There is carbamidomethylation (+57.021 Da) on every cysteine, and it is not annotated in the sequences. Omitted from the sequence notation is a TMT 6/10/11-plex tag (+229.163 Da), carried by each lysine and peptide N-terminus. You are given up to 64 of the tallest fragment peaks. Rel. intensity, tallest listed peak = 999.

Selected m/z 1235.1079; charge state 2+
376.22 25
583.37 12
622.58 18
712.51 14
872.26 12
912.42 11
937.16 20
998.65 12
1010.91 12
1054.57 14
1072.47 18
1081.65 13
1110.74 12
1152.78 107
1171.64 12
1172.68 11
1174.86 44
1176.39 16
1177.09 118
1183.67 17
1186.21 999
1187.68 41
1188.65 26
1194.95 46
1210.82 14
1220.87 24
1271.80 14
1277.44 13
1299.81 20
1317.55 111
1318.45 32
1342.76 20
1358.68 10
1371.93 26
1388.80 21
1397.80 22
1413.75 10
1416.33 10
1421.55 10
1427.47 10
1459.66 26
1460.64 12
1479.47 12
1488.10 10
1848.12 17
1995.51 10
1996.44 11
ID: RQS[Phospho]ESIAAPPVASEDMDK 0.70; or RQSES[Phospho]IAAPPVASEDMDK 0.20
Species: Mus musculus
Fragment ions (first sequence):
prec-H3PO4²⁺	1186.21
y10	1317.55
b8	1152.78
y10 13C	1318.45
y12	1459.66
y11-NH3	1371.93
y1	376.22
y9	1220.87
y11	1388.80
b4-H3PO4	712.51
y12 13C	1460.64
b3-H3PO4	583.37

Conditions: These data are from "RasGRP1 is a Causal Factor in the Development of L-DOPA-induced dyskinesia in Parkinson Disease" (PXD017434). The sample material stems from Mus musculus. The study asks how striatal RasGRP1 contributes to L-DOPA-induced dyskinesia in a 6-hydroxydopamine lesioned mouse model of Parkinson disease. Striatum from wild type and RasGRP1 knockout mice treated with L-DOPA was analysed by TMT-labelled phosphoproteomics, with both genotypes multiplexed in each plex. Enzyme used for proteolysis: trypsin. Precursors were fragmented using CID; instrument: Orbitrap Fusion. Fragments were measured at unit resolution, so match them within 0.5 m/z.